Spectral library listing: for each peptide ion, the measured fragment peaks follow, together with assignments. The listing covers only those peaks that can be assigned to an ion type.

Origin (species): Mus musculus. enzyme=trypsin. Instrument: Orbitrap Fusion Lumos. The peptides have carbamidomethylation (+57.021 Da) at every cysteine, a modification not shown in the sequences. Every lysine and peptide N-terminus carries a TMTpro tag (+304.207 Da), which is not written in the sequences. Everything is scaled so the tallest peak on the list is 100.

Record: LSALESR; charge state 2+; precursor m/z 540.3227
158.092 13 y1-NH3
175.119 38 y1
245.124 10 y2-NH3
262.150 74 y2
305.214 28 cleaved tag
390.303 10 a1
418.298 28 b1
505.330 16 b2
548.372 6 a3
576.366 30 b3
662.345 11 y6
689.450 20 b4
818.491 15 b5
1079.637 100 p
Conf.: 0.90
Next best: ISALESR, probability 0.05

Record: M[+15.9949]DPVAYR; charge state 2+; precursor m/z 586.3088
136.075 8 imm. Y
158.092 4 y1-NH3
169.133 4 internal PV-CO
175.119 19 y1
197.128 4 internal PV
268.165 6 internal PVA
305.214 10 cleaved tag
321.156 7 y2-NH3
392.194 7 y3-NH3
503.278 24 b2-CH4SO
554.309 18 p-CH4SO++
567.276 5 b2
588.313 5 y5-NH3
600.331 3 b3-CH4SO
605.340 100 y5
699.399 3 b4-CH4SO
720.366 3 y6
770.435 3 b5-CH4SO
Conf.: 0.99

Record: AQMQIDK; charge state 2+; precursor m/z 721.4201
305.214 98 cleaved tag
348.256 29 a1
376.251 79 b1
451.320 100 y1
476.316 16 a2
504.310 58 b2
566.347 31 y2
607.354 13 a3
635.350 40 b3
679.430 18 y3
735.416 11 a4
763.409 58 b4
807.490 11 y4
938.528 13 y5
991.518 24 b6
Conf.: 0.99

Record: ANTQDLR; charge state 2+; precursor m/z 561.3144
158.092 8 y1-NH3
175.119 31 y1
271.176 7 y2-NH3
288.203 100 y2
305.214 7 cleaved tag
348.256 3 a1
376.251 9 b1
386.203 3 y3-NH3
403.230 3 y3
459.183 3 internal NTQD
490.294 15 b2
591.342 4 b3
632.336 3 y5
719.399 2 b4
817.408 3 b5-NH3
834.426 20 b5
Conf.: 0.99

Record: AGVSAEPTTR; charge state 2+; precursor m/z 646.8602
158.092 9 y1-NH3
175.119 42 y1
259.140 12 y2-NH3
276.166 8 y2
305.214 20 cleaved tag
348.257 10 a1
376.251 16 b1
433.273 15 b2
456.256 10 y4-H2O
457.240 35 y4-NH3
474.267 100 y4
504.346 8 a3
532.341 12 b3
601.363 7 b4-H2O
619.372 19 b4
690.410 18 b5
761.378 12 y7
819.452 30 b6
917.467 14 y9
1292.712 69 p
Conf.: 0.99